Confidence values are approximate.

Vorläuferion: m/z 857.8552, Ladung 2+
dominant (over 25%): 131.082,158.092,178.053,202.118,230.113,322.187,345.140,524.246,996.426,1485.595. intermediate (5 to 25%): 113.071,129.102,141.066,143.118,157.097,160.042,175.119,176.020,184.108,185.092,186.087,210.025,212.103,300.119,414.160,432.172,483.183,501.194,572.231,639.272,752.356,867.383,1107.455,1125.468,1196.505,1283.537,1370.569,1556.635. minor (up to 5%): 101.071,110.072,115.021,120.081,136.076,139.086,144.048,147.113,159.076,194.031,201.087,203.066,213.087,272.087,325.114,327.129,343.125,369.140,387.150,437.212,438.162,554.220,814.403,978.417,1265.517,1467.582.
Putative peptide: (cam)-TADSSAEEDIDSDFR, 70%
Observed mass: 1713.696 Da
Peak identities: 120.081 [imm(F)]; 131.082 [a1]; 158.092 [y1-NH3]; 159.076 [b1]; 175.119 [y1]; 201.087 [int(AE)]; 202.118 [a2]; 203.066 [int(DS)]; 212.103 [b2-H2O]; 230.113 [b2]; 322.187 [y2]; 327.129 [b3-H2O]; 345.140 [b3]; 414.160 [b4-H2O]; 432.172 [b4]; 437.212 [y3]; 501.194 [b5-H2O]; 524.246 [y4]; 572.231 [b6-H2O]; 639.272 [y5]; 752.356 [y6]; 867.383 [y7]; 978.417 [y8-H2O]; 996.426 [y8]; 1107.455 [y9-H2O]; 1125.468 [y9]; 1196.505 [y10]; 1265.517 [y11-H2O]; 1283.537 [y11]; 1370.569 [y12]; 1467.582 [y13-H2O]; 1485.595 [y13]; 1556.635 [y14]

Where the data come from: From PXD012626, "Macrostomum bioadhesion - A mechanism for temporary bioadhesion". The sample was taken from Macrostomum lignano. Recorded for this sample: strain: DV1; material: adhesive footprints. The protease used was trypsin. Run on Q Exactive, fragmented with HCD.